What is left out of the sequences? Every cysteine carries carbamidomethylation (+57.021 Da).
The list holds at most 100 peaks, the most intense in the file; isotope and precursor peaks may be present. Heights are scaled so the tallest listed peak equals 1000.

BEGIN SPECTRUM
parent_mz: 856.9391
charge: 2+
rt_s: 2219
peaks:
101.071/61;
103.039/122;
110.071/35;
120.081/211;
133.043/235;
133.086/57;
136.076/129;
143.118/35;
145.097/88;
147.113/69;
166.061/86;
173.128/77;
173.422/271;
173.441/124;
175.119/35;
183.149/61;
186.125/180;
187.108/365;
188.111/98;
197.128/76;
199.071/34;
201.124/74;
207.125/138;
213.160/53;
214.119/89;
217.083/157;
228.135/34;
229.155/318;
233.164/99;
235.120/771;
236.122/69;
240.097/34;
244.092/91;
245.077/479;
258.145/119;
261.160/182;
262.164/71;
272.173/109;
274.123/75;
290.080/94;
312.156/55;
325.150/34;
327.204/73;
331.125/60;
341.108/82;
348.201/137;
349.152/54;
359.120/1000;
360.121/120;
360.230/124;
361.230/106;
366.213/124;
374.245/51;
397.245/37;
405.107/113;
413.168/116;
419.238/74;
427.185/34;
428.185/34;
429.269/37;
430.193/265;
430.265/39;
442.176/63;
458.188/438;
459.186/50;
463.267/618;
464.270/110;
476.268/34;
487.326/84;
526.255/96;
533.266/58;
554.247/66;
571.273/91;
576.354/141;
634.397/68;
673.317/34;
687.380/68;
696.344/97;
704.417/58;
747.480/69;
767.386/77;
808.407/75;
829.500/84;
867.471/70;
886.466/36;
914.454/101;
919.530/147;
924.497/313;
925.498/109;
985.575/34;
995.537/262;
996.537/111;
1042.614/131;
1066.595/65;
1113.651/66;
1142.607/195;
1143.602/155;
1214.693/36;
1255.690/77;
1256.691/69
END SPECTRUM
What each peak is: imm(Q) at 101.071 | imm(H) at 110.071 | imm(F) at 120.081 | imm(Y) at 136.076 | int(NV-CO) at 186.125 | int(PH-CO) at 207.125 | int(VL) at 213.160 | int(NV) at 214.119 | a2 at 217.083 | y2 at 229.155 | int(LF-CO) at 233.164 | int(PH) at 235.120 | int(PH) isotope at 236.122 | int(EN) at 244.092 | b2 at 245.077 | int(LF) at 261.160 | int(LF) isotope at 262.164 | int(NVL) at 327.204 | a3 at 331.125 | b3-H2O at 341.108 | y3-H2O at 348.201 | int(GYQ) at 349.152 | b3 at 359.120 | b3 isotope at 360.121 | int(VLF) at 360.230 | y3 at 366.213 | a4 at 430.193 | b4 at 458.188 | y4 at 463.267 | y4 isotope at 464.270 | b5-NH3 at 554.247 | b5 at 571.273 | y5 at 576.354 | y6-NH3 at 687.380 | y6 at 704.417 | y7 at 867.471 | y8 at 924.497 | y8 isotope at 925.498 | y9 at 995.537 | y9 isotope at 996.537 | y10 at 1142.607 | y10 isotope at 1143.602 | y11 at 1255.690 | y11 isotope at 1256.691
Potential peptides:
- DENVLFAGYQLPHPL	firm, 99%
Modifications: none; Chemical formula: C80H117N19O23; Monoisotopic mass: 1711.8570 Da; Matched intensity: 64%; Bonds covered: 12 of 14; From protein: DNA-directed RNA polymerases II, IV and V subunit 11 (NRPB11, Q38859); Location: 53-67; Taxon: Arabidopsis thaliana; Termini: one end was not made by the enzyme

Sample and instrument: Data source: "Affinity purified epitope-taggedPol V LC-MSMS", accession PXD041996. The sample derives from Arabidopsis thaliana. Sample details: strain: T87 cell line; material: cultured cells; genotype: stably expressing 3xFLAG-10xHis-NRPE1 and GFP; extract: anti-FLAG affinity purified Pol V complex; medium: JPL3 medium. Peptides were produced with trypsin as the protease. Note that the data were acquired on Q Exactive with HCD fragmentation.